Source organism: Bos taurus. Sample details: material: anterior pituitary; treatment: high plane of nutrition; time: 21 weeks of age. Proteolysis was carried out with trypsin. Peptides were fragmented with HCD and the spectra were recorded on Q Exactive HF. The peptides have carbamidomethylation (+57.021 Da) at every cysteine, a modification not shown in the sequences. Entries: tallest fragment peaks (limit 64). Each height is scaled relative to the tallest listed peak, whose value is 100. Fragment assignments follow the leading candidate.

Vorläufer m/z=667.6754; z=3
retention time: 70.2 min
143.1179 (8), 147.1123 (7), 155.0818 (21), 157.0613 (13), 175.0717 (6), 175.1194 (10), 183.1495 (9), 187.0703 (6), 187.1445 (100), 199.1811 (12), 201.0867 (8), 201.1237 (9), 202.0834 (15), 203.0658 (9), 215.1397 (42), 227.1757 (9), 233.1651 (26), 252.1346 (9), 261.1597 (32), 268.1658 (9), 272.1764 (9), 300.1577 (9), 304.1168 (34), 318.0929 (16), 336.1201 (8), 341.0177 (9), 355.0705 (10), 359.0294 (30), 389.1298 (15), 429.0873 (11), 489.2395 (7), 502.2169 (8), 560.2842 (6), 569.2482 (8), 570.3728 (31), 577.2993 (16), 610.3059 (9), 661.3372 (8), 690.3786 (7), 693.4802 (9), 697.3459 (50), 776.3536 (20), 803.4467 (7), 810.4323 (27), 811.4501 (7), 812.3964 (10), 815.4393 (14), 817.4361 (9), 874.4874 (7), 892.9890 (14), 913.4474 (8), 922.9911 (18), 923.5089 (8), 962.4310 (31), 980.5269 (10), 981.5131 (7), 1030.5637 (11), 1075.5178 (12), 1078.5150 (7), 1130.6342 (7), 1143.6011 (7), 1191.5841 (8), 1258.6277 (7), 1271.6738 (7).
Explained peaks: y5 (697.3459) | y6 (810.4323) | b3 (318.0929) | b4 (389.1298) | y8 (980.5269) | y4 (610.3059) | internal DAL (300.1577) | b2 (203.0658) | y7 (923.5089) | b5 (502.2169) | b11 (1191.5841) | internal N[Deamidated]YG (336.1201) | y10 (1258.6277) | y1 (147.1123) | y9 (1143.6011) | b10 (1078.5150) | a2 (175.0717)
Candidate: SDDALLKN[Deamidated]YGLLSCFRK
Confidence: secure, 98%
Mass error: +0.3 ppm; Explained intensity: 23%; Backbone bonds with an ion: 12 of 16; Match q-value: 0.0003; Observed mass: 2000.004 Da